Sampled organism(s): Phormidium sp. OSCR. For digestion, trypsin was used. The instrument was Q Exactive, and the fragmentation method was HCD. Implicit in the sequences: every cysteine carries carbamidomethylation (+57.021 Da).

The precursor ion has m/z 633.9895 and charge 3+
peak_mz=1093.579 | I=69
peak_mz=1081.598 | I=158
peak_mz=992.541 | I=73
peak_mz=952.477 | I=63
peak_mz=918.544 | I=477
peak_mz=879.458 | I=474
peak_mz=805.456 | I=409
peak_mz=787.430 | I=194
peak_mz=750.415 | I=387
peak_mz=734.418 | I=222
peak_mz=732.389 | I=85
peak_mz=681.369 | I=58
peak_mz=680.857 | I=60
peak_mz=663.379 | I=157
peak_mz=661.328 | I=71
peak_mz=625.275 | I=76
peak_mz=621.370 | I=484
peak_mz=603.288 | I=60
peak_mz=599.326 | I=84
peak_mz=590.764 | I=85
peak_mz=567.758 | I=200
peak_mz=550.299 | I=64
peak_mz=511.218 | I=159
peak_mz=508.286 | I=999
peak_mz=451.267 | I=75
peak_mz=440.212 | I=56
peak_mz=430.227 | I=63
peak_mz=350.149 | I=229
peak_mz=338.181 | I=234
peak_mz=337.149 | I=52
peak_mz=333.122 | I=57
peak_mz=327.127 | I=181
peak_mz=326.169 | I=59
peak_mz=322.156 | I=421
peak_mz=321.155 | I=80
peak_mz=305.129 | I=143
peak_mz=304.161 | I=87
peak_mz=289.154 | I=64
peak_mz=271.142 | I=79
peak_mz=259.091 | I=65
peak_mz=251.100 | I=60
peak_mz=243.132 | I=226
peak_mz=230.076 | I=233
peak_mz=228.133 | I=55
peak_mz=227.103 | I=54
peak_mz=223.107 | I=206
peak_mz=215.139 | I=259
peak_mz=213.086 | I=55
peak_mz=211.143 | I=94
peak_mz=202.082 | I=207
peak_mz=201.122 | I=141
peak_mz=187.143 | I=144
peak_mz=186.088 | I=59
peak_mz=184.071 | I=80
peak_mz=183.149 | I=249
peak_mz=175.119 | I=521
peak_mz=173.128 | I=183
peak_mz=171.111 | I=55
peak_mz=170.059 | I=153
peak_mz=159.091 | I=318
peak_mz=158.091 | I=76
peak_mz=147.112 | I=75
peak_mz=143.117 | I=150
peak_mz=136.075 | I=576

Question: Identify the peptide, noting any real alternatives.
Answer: NDPIYGFTLEEIGLYR
Confidence: very strong

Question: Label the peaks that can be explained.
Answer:
ion	m/z
Imm-Y	136.075
int. IG-CO	143.117
y1-NH3	158.091
int. IG	171.111
y1	175.119
int. PI-CO	183.149
int. TL-CO	187.143
a2	202.082
int. PI	211.143
int. DP	213.086
int. TL	215.139
b2	230.076
int. LE	243.132
int. EE	259.091
y2-NH3	321.155
int. DPI	326.169
b3	327.127
y2	338.181
b4	440.212
y3	451.267
y4	508.286
y5	621.370
y6	750.415
y13++	787.430
y7	879.458
y8	992.541
y9	1093.579

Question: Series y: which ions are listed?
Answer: y1, y2, y3, y4, y5, y6, y7, y8, y9 and y13.

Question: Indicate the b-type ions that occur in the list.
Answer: b2, b3 and b4.

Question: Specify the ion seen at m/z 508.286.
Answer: m/z 508.286 is due to y4, that is, the last 4 residues (GLYR), charge 1+.